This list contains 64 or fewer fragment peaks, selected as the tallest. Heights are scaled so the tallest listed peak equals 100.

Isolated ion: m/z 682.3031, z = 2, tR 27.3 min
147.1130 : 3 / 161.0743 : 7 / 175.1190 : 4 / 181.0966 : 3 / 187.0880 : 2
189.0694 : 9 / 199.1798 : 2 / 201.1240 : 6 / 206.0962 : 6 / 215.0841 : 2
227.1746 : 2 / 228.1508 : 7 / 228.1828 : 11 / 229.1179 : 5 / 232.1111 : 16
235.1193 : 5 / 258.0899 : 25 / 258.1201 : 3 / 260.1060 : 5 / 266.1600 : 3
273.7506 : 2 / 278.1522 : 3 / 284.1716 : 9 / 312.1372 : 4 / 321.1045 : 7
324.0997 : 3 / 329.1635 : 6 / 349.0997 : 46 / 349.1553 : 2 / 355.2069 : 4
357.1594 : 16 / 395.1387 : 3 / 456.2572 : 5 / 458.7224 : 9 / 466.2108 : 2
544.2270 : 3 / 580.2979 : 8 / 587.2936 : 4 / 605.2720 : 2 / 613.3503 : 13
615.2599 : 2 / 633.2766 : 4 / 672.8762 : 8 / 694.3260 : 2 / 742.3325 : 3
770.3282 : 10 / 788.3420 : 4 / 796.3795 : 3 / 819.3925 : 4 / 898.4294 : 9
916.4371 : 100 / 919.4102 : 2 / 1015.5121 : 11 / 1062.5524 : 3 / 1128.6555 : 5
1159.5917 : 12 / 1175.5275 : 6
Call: GMC[Carbamidomethyl]VPTMMTAHK
Confidence in the match: very high, 99%
Monoisotopic mass: 1362.5917 Da
Precursor error: -0.0 ppm
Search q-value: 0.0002
Neutral mass: 1362.592 Da
Stretches of unproven order: G1-M2, T6-M7
Fragment assignments:
y1 147.11
a2 161.07
b2 189.07
internal-C[Carbamidomethyl]V-CO 232.11
internal-C[Carbamidomethyl]V 260.11
y2-H2O 266.16
y2 284.17
a3 321.10
b3 349.10
y3 355.21
internal-C[Carbamidomethyl]VP 357.16
y4 456.26
y8 2+ 458.72
y5 587.29
internal-PTMMTA 633.28
y7 819.39
y8-H2O 898.43
y8 916.44
y9 1015.51
y10 1175.53

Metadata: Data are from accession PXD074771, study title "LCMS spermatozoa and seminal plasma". The sample was prepared from Equus caballus. Paired proteomic comparison of seminal plasma and spermatozoa fractions obtained from the same ejaculates of adult stallions. The aim is to compare abundance-based functional specialization between the two semen compartments. The sample: material: spermatozoa (semen pellet). The enzyme used for digestion was trypsin. For these measurements the instrument was Q Exactive HF and fragmentation was done by HCD.